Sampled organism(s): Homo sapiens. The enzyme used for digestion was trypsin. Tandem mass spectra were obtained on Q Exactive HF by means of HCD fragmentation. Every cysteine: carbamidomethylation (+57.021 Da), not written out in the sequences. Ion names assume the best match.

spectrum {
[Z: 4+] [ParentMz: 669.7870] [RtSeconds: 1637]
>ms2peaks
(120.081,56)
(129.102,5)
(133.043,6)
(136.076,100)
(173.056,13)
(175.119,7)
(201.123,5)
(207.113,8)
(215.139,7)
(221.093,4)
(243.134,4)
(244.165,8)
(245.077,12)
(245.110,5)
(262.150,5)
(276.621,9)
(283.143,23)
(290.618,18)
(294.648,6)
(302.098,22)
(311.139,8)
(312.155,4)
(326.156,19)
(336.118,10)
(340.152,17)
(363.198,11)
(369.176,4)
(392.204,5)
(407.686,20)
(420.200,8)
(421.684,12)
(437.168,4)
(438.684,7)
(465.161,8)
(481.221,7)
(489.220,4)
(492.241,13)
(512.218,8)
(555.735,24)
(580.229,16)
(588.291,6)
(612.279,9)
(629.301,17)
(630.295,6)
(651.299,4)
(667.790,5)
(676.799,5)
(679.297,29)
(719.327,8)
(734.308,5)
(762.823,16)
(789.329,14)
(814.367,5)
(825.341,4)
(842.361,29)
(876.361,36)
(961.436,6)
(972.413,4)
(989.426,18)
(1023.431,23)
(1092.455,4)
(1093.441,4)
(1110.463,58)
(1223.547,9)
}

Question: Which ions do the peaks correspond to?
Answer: 120.081 is imm. F | 133.043 is imm. C(cam) | 136.076 is imm. Y | 173.056 is int. GD | 175.119 is y1 | 201.123 is int. IS | 215.139 is int. EI-CO | 221.093 is int. YG | 243.134 is int. EI | 245.077 is int. DE | 262.150 is y2 | 283.143 is b3 | 290.618 is b5++ | 302.098 is int. GDE | 311.139 is int. YF | 336.118 is int. YGD | 340.152 is b6++ | 363.198 is y3 | 392.204 is a4 | 420.200 is b4 | 421.684 is b7++ | 438.684 is y7++ | 465.161 is int. YGDE | 492.241 is y4 | 512.218 is y8++ | 555.735 is y9++ | 580.229 is b5 | 612.279 is y10++ | 629.301 is y5 | 651.299 is a6 | 667.790 is y11-H2O++ | 676.799 is y11++ | 679.297 is b6 | 734.308 is y12++ | 762.823 is y13++ | 789.329 is y6 | 814.367 is a7 | 825.341 is b7-NH3 | 842.361 is b7 | 876.361 is y7 | 961.436 is a8 | 989.426 is b8 | 1023.431 is y8 | 1092.455 is y9-H2O | 1093.441 is y9-NH3 | 1110.463 is y9 | 1223.547 is y10

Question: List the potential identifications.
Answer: PANHCVYFYGDEISFSCHETSR, probability 99%

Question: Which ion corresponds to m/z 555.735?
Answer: That's y9++ at m/z 555.735, in other words the last 9 residues (SFSCHETSR), charge 2+.

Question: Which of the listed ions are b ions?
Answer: b3, b4, b5, b6, b7 and b8.